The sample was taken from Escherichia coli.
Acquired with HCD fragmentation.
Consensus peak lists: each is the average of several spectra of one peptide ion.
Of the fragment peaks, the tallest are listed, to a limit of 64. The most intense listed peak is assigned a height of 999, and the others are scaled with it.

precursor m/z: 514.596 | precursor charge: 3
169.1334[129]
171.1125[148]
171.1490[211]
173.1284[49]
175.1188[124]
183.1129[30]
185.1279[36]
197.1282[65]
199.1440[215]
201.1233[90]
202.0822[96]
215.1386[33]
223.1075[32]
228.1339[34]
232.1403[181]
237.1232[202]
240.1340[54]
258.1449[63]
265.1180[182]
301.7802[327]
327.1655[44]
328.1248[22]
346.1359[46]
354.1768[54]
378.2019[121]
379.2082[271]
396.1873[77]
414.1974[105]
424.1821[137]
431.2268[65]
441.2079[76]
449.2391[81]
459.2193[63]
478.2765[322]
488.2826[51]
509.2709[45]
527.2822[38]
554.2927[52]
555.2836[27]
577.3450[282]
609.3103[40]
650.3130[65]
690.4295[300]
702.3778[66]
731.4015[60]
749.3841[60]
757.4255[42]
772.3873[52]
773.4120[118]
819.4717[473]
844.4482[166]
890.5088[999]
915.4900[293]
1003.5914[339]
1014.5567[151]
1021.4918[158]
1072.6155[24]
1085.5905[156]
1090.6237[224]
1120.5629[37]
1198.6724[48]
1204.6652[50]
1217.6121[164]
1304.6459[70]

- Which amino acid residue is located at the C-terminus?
  Arginine, symbol R.

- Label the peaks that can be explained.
  y1 at 175.12 | y2 at 232.14 | y3 at 379.21 | y4 at 478.28 | y5 at 577.35 | y6 at 690.43 | y7 at 819.47 | y8 at 890.51 | y9 at 1003.59 | y10 at 1090.62 | y11 at 1204.67 | b2 at 171.11 | y10-H2O at 1072.62 | b3-H3PO4 at 240.13 | b4-H3PO4 at 354.18 | b5-H3PO4 at 441.21 | b6-H3PO4 at 554.29 | int VV-CO at 171.15 | int SL-CO at 173.13 | int SL-H2O at 183.11 | int LA at 185.13 | int VV at 199.14 | int SL at 201.12 | int NS at 202.08

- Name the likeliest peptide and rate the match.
  LGS[Phospho]NSLAELVVFGR 0.85 / LGSNS[Phospho]LAELVVFGR 0.15
Same sequence; the site is what is uncertain.

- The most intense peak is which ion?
  At m/z 890.5088 the ion is y8, which denotes the last 8 residues (AELVVFGR), charge 1+.

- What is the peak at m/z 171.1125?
  The peak at m/z 171.1125 belongs to b2, i.e. the first 2 residues (LG), charge 1+.

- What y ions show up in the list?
  y1, y2, y3, y4, y5, y6, y7, y8, y9, y10 and y11.